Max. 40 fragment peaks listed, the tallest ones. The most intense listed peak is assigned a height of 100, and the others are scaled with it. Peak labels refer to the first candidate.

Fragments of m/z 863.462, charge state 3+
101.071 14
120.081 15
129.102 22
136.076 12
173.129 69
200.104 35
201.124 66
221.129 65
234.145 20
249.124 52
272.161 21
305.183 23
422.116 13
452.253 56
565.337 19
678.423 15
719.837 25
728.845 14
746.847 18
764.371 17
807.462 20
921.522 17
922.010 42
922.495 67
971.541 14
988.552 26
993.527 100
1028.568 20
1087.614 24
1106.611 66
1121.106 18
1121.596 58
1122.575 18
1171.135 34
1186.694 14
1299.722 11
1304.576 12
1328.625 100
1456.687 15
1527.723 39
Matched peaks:
120.081  F immonium
136.076  Y immonium
221.129  a2
249.124  b2
921.522  y15++
1121.106  y19++
Top hit: TFVGENVSETLIDEYFKTKLVR, probability 60%
Precursor neutral mass: 2587.364 Da

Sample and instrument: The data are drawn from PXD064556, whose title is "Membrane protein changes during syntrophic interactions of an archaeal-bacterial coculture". Species in the dataset: Nitratidesulfovibrio vulgaris str. Hildenborough and Methanococcus maripaludis S2. Sample details: treatment: monoculture; material: whole cells; medium: CCMA medium, anaerobic, 37 °C; time: stationary phase. Protein digestion was performed with trypsin. MS instrument: Orbitrap Exploris 480 | fragmentation: HCD.